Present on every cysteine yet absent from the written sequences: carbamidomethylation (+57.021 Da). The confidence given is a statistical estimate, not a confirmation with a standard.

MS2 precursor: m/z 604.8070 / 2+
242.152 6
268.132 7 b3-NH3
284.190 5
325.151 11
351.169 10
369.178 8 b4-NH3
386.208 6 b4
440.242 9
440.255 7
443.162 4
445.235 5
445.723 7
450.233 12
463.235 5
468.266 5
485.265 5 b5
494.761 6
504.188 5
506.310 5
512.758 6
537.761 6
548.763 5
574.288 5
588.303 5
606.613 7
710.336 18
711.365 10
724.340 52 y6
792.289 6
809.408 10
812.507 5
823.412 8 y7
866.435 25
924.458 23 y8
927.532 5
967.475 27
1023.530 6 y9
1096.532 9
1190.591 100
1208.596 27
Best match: QGVTVYGNWGK (prob. 85%) / anything else (prob. 15%)
Calculated mass: 1207.5986 Da
Precursor mass error: +0.7 ppm
Explained intensity: 23%
Cleavages seen: 4 of 10
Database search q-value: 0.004
Species: Caulobacter vibrioides
Precursor neutral mass: 1207.599 Da

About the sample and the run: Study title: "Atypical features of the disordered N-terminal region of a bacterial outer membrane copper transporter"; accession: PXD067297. Sampled organism(s): Caulobacter vibrioides NA1000. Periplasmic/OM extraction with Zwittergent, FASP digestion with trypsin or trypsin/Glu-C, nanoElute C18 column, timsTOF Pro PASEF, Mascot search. Sample conditions: strain: NA1000; medium: PYE. The peptides come from proteins digested with trypsin. MS/MS acquired on timsTOF Pro.